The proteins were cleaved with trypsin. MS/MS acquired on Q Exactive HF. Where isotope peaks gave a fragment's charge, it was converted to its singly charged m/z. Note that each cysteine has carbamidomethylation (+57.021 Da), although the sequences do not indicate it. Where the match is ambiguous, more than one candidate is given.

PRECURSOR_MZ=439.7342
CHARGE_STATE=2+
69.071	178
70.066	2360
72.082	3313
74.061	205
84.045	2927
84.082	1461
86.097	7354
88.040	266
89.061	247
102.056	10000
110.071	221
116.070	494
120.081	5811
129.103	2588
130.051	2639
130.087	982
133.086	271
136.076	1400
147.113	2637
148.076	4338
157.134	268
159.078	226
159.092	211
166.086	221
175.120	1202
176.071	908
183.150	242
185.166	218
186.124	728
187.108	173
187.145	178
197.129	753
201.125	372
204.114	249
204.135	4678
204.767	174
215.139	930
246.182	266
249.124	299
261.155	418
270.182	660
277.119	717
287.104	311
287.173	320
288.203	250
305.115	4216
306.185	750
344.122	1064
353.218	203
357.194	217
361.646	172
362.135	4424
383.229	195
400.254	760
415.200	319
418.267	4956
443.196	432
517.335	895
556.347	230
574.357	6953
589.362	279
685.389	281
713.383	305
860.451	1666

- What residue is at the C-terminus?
  Lysine, symbol K.

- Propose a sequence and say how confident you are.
  (fo)-FEGVLTGK [highly likely, 85%]

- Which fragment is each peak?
  72.082 (Imm-V); 74.061 (Imm-T); 84.045 (Imm-E-H2O); 84.082 (Imm-K-NH3); 86.097 (Imm-L/I); 102.056 (Imm-E); 120.081 (Imm-F); 129.103 (y1-H2O); 130.087 (y1-NH3); 147.113 (y1); 148.076 (a1); 159.078 (int TG); 176.071 (b1); 186.124 (y2-H2O); 187.108 (y2-NH3); 187.145 (int LT-CO); 197.129 (int LT-H2O); 201.125 (y4-NH3++); 204.135 (y2); 215.139 (int LT); 270.182 (int GVL); 277.119 (a2); 287.104 (b2-H2O); 287.173 (y3-H2O); 305.115 (b2); 344.122 (b3-H2O); 362.135 (b3); 400.254 (y4-H2O); 418.267 (y4); 443.196 (b4-H2O); 517.335 (y5); 556.347 (y6-H2O); 574.357 (y6); 685.389 (y7-H2O)

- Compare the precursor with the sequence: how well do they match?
  Computed m/z 439.7345, giving -0.8 ppm error.